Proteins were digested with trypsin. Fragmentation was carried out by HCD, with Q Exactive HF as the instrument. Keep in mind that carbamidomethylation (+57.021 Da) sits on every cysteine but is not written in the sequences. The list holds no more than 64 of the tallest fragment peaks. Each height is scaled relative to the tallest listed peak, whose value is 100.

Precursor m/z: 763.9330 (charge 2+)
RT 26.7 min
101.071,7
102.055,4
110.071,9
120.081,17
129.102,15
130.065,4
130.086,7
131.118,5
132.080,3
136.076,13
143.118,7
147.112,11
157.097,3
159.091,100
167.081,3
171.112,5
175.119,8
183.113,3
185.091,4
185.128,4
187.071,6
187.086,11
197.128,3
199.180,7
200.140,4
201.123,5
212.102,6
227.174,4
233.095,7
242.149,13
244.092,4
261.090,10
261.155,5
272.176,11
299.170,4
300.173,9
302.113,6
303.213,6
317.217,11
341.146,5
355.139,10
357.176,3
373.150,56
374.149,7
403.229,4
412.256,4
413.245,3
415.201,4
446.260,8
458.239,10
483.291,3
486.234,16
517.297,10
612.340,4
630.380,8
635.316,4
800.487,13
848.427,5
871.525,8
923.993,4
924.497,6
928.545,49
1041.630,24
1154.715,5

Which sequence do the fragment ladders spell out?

Precursor neutral mass is 1525.851 Da (m/z 763.9330, charge state 2+).

Reading from the C-terminal end, the y series starts at water plus a proton (19.018):
y1 147.112: +128.094 = K
y3 317.217: +170.105 = a gap, perhaps A + V, or G + L/I
y4 446.260: +129.043 = E
y5 517.297: +71.037 = A
y6 630.380: +113.083 = L/I
y8 800.487: +170.107 = a gap, perhaps A + V, or G + L/I
y9 871.525: +71.038 = A
y10 928.545: +57.020 = G
y11 1041.630: +113.085 = L/I
y12 1154.715: +113.085 = L/I
Step from the last y ion to MH+: 372.14 = tentatively W + W

b series | from N-terminus | start H+ (1.007):
b ion 187.071: +186.064 = a gap, perhaps W, or A + D, or E + G
b ion 373.150: +186.079 = W
b ion 486.234: +113.084 = L/I

Putting the steps together: [186.064 Da]WLLGA[170.107 Da]LAE[170.105 Da]K. This is not a full sequence. L = Leu or Ile.

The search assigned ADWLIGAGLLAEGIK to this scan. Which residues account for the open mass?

Gap 186.064 -> AD (186.064)
Gap 170.107 -> GL (170.106)
Gap 170.105 -> GI (170.106)
Calculated mass 1525.850 Da; observed 1525.851 Da.

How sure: 0.99
Identified fragments: Imm-E = 102.055 | y1-H2O = 129.102 | y1-NH3 = 130.086 | int. IG-CO = 143.118 | y1 = 147.112 | Imm-W = 159.091 | int. IG = 171.112 | int. LA = 185.128 | b2 = 187.071 | int. LI-CO = 199.180 | int. LI = 227.174 | int. IGA = 242.149 | int. WL-CO = 272.176 | int. IGAG = 299.170 | int. WL = 300.173 | int. DW = 302.113 | y3 = 317.217 | b3-H2O = 355.139 | b3 = 373.150 | y4 = 446.260 | a4 = 458.239 | b4 = 486.234 | y5 = 517.297 | y6 = 630.380 | y8 = 800.487 | y9 = 871.525 | y10 = 928.545 | y11 = 1041.630 | y12 = 1154.715